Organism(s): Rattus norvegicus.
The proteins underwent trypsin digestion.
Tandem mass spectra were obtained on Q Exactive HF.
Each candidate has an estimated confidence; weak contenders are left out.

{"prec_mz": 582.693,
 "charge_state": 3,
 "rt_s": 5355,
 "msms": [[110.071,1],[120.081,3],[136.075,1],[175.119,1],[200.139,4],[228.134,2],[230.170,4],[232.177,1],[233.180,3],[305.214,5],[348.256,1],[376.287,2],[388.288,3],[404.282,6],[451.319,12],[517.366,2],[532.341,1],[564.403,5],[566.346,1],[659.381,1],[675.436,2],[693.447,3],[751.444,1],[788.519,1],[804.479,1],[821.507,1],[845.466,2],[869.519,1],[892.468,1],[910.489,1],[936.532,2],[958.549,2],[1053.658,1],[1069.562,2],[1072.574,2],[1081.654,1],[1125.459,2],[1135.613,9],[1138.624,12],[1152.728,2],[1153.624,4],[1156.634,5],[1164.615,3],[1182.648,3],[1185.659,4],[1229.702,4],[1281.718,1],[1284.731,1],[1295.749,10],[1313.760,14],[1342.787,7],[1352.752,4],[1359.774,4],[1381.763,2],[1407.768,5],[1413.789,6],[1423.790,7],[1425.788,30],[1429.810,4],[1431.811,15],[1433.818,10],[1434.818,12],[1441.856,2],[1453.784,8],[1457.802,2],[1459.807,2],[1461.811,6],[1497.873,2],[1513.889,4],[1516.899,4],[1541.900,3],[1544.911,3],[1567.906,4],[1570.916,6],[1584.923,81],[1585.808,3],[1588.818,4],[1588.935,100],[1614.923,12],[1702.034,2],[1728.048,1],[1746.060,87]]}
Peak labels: no ion series assigned
Best match: none found
Neutral mass: 1745.057 Da